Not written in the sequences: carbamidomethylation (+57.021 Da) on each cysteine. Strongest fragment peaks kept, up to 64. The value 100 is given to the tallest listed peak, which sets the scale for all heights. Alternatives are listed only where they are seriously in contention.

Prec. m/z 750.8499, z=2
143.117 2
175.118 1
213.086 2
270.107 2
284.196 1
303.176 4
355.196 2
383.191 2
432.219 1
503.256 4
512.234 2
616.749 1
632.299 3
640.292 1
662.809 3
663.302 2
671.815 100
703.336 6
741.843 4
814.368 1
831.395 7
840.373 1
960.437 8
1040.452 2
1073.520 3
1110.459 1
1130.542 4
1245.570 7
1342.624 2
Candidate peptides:
1. GTPN[Deamidated]GLEQAEAEQR (prob. 99%)
Modified residues: deamidation on N4 | Explained intensity: 94% | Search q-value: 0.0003 | Protein: Thioredoxin domain-containing protein (KIW84_063695, A0A9D4W8A5) | Location: 113-126 | Protein's organism: Pisum sativum | Observed mass: 1499.685 Da
Fragment ions: 175.118 (y1), 213.086 (PN[Deamidated] internal), 270.107 (PN[Deamidated]G internal), 303.176 (y2), 383.191 (PN[Deamidated]GL internal), 432.219 (y3), 503.256 (y4), 512.234 (PN[Deamidated]GLE internal), 632.299 (y5), 640.292 (PN[Deamidated]GLEQ internal), 662.809 (y12-H2O^2), 663.302 (y12-NH3^2), 671.815 (y12^2), 703.336 (y6), 741.843 (parent-H2O^2), 814.368 (y7-NH3), 831.395 (y7), 960.437 (y8), 1073.520 (y9), 1130.542 (y10), 1245.570 (y11), 1342.624 (y12)

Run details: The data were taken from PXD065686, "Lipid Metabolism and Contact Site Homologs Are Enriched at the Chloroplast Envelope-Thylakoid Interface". Taxon: Lathyrus oleraceus. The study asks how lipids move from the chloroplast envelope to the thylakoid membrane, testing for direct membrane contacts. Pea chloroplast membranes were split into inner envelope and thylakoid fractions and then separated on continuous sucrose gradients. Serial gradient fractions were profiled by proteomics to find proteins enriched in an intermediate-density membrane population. Sample conditions: material: chloroplast membrane fraction; extract: sucrose gradient membrane fraction, in-gel tryptic digest. The protease used was trypsin. The mass spectrometer was Orbitrap Eclipse.